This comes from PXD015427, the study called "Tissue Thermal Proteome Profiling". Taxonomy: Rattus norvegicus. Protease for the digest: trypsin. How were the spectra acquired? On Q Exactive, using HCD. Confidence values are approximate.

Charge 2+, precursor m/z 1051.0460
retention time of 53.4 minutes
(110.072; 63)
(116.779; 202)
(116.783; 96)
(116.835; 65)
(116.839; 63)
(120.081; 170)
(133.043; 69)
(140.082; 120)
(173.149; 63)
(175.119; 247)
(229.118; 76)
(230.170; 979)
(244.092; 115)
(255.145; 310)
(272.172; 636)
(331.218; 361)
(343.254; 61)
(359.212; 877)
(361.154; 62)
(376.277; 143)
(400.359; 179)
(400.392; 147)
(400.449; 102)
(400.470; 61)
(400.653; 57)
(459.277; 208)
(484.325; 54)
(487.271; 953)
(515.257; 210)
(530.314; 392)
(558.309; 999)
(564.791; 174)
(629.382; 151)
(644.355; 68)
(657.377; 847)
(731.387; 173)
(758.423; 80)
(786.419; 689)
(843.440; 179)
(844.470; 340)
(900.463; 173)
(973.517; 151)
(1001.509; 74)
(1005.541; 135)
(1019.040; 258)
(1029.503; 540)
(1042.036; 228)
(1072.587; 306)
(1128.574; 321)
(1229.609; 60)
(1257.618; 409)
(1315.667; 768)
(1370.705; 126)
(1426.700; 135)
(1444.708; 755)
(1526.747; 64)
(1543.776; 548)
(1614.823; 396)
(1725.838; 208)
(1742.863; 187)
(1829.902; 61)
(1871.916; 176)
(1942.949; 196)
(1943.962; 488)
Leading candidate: (tmt)-EQAVEGGEVELSC(cam)LVPR [99%]
PTMs: a TMT 6/10/11-plex tag on the N-terminus and carbamidomethylation on C13 | Molecular formula: C86[13C]4H150N23[15N]O31S | Precursor error: +2.4 ppm | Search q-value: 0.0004 | Protein's organism: Rattus norvegicus | Observed mass: 2100.077 Da
Peak labels: 133.04 is immonium C(cam), 175.12 is y1, 229.12 is internal VE, 230.17 is whole tag, 244.09 is internal EGG, 255.15 is y2-17, 272.17 is y2, 331.22 is a1, 359.21 is b1, 361.15 is internal LSC(cam), 459.28 is a2, 484.33 is y4, 487.27 is b2, 530.31 is a3, 558.31 is b3, 629.38 is a4, 644.36 is y5, 657.38 is b4, 731.39 is y6, 758.42 is a5, 786.42 is b5, 843.44 is b6, 844.47 is y7, 900.46 is b7, 973.52 is y8, 1001.51 is a8, 1029.50 is b8, 1042.04 is precursor-18^2+, 1072.59 is y9, 1128.57 is b9, 1257.62 is b10, 1315.67 is y12, 1370.71 is b11, 1426.70 is y13-18, 1444.71 is y13, 1526.75 is y14-17, 1543.78 is y14, 1614.82 is y15, 1725.84 is y16-17, 1742.86 is y16, 1829.90 is b15